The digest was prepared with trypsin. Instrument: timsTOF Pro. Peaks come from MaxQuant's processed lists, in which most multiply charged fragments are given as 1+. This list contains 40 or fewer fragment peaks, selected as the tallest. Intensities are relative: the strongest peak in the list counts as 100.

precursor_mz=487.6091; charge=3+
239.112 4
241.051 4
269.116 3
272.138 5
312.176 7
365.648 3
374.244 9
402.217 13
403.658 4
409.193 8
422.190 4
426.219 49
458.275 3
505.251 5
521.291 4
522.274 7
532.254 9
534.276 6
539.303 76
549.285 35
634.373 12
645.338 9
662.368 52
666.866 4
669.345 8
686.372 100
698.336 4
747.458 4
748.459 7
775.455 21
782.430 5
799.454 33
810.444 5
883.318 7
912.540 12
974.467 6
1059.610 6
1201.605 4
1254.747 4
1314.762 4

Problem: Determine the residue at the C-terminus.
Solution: Arginine (R)

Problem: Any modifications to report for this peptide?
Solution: The answer is yes: carbamidomethylation on C2.

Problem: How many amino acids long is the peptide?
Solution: 11 residues.

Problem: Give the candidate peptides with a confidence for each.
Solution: KC[+57.0215]IFLLFINHR [99%]

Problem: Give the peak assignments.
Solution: y5 686.372, y4 539.303, b5 662.368, y3 426.219, b4 549.285, y6 799.454, b6 775.455, b3 402.217, y7 912.540, a5 634.373, b4-NH3 532.254, internal-IFL 374.244, b5-NH3 645.338, y3-NH3 409.193, y5-NH3 669.345, y2 312.176, y4-NH3 522.274, internal-C[+57.0215]IFL 534.276, y8 1059.610, y6-NH3 782.430, a6 747.458, y4-H2O 521.291, y10++ 666.866